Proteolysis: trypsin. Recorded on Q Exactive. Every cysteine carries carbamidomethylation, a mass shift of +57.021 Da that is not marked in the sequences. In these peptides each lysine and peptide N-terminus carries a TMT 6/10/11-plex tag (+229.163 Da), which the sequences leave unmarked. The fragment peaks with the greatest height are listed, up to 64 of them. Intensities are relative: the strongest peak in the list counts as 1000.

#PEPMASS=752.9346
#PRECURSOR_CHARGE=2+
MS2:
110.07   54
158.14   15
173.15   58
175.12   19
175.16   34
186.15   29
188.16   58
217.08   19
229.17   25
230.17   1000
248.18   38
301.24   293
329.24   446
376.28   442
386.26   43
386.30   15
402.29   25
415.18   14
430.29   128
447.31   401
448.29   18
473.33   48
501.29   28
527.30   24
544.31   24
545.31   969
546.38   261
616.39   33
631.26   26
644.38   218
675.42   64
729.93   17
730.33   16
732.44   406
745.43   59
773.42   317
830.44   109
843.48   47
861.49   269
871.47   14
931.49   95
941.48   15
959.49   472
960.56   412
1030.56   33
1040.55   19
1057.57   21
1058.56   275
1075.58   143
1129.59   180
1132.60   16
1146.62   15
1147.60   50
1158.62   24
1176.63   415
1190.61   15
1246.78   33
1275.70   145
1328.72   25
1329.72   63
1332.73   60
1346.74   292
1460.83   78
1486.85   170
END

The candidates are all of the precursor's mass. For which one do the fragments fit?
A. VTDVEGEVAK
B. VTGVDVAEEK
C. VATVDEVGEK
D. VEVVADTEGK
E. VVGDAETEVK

A
Matched fragment ions of the b and y series: 18 for A, 6 for B, 4 for C, 4 for D and 4 for E.

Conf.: confident
Fragment annotation: 230.17 (cleaved tag), 545.31 (b(3)), 959.49 (b(7)), 329.24 (b(1)), 376.28 (y(1)), 1176.63 (y(9)), 960.56 (y(7)), 732.44 (y(5)), 447.31 (y(2)), 773.42 (b(5)), 301.24 (a(1)), 1058.56 (b(8)), 861.49 (y(6)), 546.38 (y(3)), 644.38 (b(4)), 1129.59 (b(9)), 1075.58 (y(8)), 430.29 (b(2)), 830.44 (b(6)), 931.49 (a(7)), 675.42 (y(4)), 745.43 (a(5)), 843.48 (y(6)-H2O), 616.39 (a(4)), 1030.56 (a(8)), 402.29 (a(2)), 527.30 (b(3)-H2O), 1158.62 (y(9)-H2O), 1057.57 (y(8)-H2O), 217.08 (int TD), 1040.55 (b(8)-H2O), 941.48 (b(7)-H2O), 415.18 (int VEGE)